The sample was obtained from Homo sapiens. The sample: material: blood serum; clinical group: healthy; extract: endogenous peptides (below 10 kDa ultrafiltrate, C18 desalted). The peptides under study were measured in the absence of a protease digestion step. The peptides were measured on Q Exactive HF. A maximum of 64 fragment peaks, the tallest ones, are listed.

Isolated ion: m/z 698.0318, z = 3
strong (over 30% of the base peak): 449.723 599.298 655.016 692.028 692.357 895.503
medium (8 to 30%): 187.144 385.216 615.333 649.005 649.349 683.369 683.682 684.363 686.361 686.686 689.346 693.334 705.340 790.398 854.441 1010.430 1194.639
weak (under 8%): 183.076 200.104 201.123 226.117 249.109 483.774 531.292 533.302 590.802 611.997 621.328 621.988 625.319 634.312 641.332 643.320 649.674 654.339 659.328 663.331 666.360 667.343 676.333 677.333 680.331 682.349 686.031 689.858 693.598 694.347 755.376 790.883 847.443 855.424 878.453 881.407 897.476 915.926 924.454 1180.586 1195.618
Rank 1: EVRKAVPDAVESRYSRTE - very high
Modifications: none | Molecular formula: C88H146N28O31 | Mass error: +1.3 ppm | Explained intensity: 60% | Bond coverage: 9 of 17 | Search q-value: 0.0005 | Protein's organism: Homo sapiens | Neutral mass: 2091.074 Da | Order not fixed by the main ion series: V2-R3, A5-V6, P7-D8, S12-R16, T17-E18
Annotated peaks: a2 at 201.12, y2 at 249.11, b3 at 385.22, y7++ at 449.72, b9++ at 483.77, b10++ at 533.30, y10++ at 599.30, y17+++ at 655.02, p-H2O+++ at 692.03, p-NH3+++ at 692.36, y12++ at 705.34, y14++ at 790.40, y15++ at 854.44, y7-NH3 at 881.41, b8 at 895.50, b11 at 1194.64